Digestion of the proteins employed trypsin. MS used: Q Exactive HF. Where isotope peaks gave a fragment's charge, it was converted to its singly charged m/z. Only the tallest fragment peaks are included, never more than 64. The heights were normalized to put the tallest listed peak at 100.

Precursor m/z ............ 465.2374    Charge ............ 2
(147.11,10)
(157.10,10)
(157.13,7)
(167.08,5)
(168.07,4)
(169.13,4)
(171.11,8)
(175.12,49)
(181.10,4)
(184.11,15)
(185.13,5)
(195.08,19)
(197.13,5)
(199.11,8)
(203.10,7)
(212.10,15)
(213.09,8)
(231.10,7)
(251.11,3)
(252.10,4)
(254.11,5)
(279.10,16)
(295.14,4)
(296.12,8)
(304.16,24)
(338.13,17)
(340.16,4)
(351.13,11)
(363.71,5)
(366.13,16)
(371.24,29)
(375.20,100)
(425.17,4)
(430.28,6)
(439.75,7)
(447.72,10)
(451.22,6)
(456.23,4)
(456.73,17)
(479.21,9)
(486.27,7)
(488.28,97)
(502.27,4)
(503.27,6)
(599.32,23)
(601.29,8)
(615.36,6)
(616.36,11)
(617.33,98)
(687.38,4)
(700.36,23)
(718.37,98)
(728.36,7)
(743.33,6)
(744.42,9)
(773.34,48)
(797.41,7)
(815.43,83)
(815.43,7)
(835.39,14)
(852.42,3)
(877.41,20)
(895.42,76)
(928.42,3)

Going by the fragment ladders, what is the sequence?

The precursor is at m/z 465.2374, its charge is 2+, and its neutral mass is 928.460 Da.

Reading the y ions from the C-terminus, with water plus a proton (19.018) as the start:
y1 175.12: +156.10 = R
y2 304.16: +129.04 = E
y3 375.20: +71.04 = A
y4 488.28: +113.08 = L/I
y5 617.33: +129.05 = E
y6 718.37: +101.04 = T
y7 815.43: +97.06 = P
The last y ion falls 114.04 short of MH+, which corresponds to N

Answer: the peptide is NPTELAER, with calculated mass 928.461 Da. The masses do not tell L from I, so that choice is not read from the ladders.

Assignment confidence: 99%
Ion assignments: 175.12 [y1], 304.16 [y2], 375.20 [y3], 488.28 [y4], 617.33 [y5], 718.37 [y6], 815.43 [y7], 212.10 [b2], 599.32 [y5-H2O], 700.36 [y6-H2O], 797.41 [y7-H2O], 195.08 [b2-NH3], 295.14 [b3-H2O], 296.12 [b3-NH3], 425.17 [b4-NH3], 184.11 [a2], 456.23 [parent-H2O^2+], 157.13 [int LA-CO], 171.11 [int PT-CO], 181.10 [int PT-H2O], 185.13 [int LA], 199.11 [int PT], 203.10 [int TE-CO], 213.09 [int TE-H2O], 231.10 [int TE]